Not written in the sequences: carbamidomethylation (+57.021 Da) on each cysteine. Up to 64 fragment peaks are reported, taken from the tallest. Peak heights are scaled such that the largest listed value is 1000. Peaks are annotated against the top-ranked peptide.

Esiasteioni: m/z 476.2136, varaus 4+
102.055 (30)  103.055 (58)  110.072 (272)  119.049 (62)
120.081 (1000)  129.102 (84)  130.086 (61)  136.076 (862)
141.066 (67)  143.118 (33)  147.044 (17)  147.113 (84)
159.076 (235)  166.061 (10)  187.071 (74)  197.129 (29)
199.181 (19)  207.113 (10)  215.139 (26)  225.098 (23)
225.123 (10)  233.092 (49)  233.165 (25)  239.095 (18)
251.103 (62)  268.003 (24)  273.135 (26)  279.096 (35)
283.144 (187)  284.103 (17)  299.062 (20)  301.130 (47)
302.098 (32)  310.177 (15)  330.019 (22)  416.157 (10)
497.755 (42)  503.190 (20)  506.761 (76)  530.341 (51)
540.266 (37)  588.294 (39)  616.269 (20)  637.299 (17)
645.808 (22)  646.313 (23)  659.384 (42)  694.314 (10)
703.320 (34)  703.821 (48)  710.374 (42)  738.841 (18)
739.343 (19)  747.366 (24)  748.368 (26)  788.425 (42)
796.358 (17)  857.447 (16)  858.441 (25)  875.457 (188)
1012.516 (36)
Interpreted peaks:
102.055	immonium E
110.072	immonium H
120.081	immonium F
129.102	y1-H2O
130.086	y1-NH3
136.076	immonium Y
147.113	y1
159.076	DA-CO internal
187.071	DA internal
225.098	HS internal
251.103	YD-CO internal
273.135	YH-CO internal
279.096	YD internal
283.144	a2
301.130	YH internal
302.098	DAD internal
416.157	DYH internal
497.755	y8-H2O++
503.190	DYHS internal
506.761	y8++
530.341	y4
588.294	y9++
637.299	y10-NH3++
645.808	y10++
646.313	y10++ isotope
659.384	y5
694.314	y11-H2O++
703.320	y11++
703.821	y11++ isotope
738.841	y12++
739.343	y12++ isotope
788.425	y6
796.358	y13++
857.447	y7-H2O
875.457	y7
1012.516	y8
Rank 1: FYDADDYHSEENRIK [99%]
Modified residues: none
Chemical formula: C83H116N22O30
Mass error: +1.3 ppm
Explained intensity: 85%
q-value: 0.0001
Protein: Probable gluconokinase (Idnk, Q8R0J8)
Location: 32-46

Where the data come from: Biological source: Mus musculus. Conditions of this sample: fraction: SAX fraction pH 3. The peptides result from digestion with trypsin. Fragmented by HCD.